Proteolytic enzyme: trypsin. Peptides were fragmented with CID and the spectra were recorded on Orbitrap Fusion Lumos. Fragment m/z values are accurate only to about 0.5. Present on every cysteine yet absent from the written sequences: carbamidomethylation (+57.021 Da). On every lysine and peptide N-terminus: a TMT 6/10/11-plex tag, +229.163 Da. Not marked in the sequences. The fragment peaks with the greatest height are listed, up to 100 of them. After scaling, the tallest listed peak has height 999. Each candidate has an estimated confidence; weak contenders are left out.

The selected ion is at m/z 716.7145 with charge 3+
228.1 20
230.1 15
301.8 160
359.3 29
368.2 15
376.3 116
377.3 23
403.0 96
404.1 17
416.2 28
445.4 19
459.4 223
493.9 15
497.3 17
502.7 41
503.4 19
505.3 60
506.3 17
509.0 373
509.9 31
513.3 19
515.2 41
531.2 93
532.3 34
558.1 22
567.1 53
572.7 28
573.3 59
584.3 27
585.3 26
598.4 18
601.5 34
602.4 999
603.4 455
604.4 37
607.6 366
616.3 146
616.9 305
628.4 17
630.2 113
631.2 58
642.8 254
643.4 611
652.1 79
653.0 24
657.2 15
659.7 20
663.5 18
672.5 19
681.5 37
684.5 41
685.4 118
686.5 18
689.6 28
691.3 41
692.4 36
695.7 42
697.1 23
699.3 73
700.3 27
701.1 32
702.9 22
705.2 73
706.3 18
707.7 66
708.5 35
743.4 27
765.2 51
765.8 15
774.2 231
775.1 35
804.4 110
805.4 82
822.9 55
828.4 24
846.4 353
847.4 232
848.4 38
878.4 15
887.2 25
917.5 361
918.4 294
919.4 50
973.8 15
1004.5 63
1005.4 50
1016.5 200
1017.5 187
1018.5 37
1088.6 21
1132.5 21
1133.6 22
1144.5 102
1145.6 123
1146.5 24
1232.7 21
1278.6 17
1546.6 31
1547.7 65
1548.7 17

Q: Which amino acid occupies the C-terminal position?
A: Lysine, i.e. K.

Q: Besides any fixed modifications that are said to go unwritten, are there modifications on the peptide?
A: Yes. Modification list: oxidation on M2.

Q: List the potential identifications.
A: EM(+15.99)GQLIVQSAEDPEK (0.99)

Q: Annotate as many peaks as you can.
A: 301.8: y(3)^2 | 376.3: y(1) | 377.3: y(1) iso1 | 459.4: y(6)^2 or b(6)^2 | 502.7: y(7)^2 | 505.3: y(2) | 509.0: b(7)^2 | 584.3: y(3)-18 | 602.4: y(3) | 603.4: y(3) iso1 | 607.6: b(9)-18^2 or y(9)-18^2 | 616.3: y(9)^2 or b(9)^2 | 642.8: b(10)-18^2 | 652.1: b(10)^2 | 691.3: b(4) | 699.3: y(4)-18 | 774.2: b(12)^2 | 804.4: b(5) | 828.4: y(5)-18 | 846.4: y(5) | 847.4: y(5) iso1 | 917.5: y(6) or b(6) | 1004.5: y(7) | 1005.4: y(7) iso1 | 1016.5: b(7) | 1132.5: y(8) | 1144.5: b(8) | 1546.6: b(12)

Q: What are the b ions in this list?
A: b4, b5, b7, b8, b10 and b12.

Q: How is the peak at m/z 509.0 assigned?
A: m/z 509.0 corresponds to b(7)^2, i.e. the first 7 residues (EMGQLIV), charge 2+.